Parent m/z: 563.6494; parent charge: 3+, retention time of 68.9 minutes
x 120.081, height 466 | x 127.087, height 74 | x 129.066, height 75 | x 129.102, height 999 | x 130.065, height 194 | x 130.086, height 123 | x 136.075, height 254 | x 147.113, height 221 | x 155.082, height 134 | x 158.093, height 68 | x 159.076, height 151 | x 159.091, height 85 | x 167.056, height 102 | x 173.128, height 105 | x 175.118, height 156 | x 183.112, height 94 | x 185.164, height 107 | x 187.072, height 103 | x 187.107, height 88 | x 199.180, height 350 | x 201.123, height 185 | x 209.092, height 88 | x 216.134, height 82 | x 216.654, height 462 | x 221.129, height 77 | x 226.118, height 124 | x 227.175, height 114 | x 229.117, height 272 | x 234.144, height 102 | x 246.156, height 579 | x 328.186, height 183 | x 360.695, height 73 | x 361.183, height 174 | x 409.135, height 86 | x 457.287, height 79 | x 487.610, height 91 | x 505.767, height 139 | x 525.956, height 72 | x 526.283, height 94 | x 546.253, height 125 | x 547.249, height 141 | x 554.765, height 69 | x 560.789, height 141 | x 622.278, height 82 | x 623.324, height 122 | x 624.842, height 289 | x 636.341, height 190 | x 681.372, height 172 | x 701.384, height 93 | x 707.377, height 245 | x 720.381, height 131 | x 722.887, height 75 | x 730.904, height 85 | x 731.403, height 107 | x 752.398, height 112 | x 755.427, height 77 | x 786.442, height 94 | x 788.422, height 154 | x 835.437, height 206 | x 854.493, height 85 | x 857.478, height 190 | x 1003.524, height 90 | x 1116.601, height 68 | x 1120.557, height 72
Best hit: IDVLKDAVQAFKDAR (prob. 99%)
PTMs: none
Intensity explained: 39%
Backbone bonds with an ion: 12 of 14
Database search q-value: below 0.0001
Protein: Serum response factor-binding protein 1 (Srfbp1, Q9CZ91)
Protein positions: 123-137
Organism: Mus musculus
Observed mass: 1687.926 Da
Fragment matches: y1 (175.118) | y2 (246.156) | y3 (361.183) | y5 (636.341) | y6 (707.377) | y7 (835.437) | y10 (1120.557) | y10(2+) (560.789) | y11(2+) (624.842) | y12(2+) (681.372) | y13(2+) (730.904) | y13(3+) (487.610) | y14(2+) (788.422) | b2 (229.117) | b3 (328.186) | b7 (755.427) | b8 (854.493) | y1-NH3 (158.093) | a2 (201.123) | immonium F (120.081) | y13(2+) M+1 (731.403)

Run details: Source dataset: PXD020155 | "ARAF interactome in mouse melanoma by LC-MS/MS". The sample comes from Mus musculus. The sample: strain: NRAS-mutated mouse melanoma cells; material: cultured melanoma cells; medium: HAM F-12 with 10% fetal bovine serum; extract: anti-ARAF immunoprecipitation, on-bead tryptic digest. Cleavage enzyme: trypsin. Peptides were fragmented with HCD and the spectra were recorded on Q Exactive HF-X.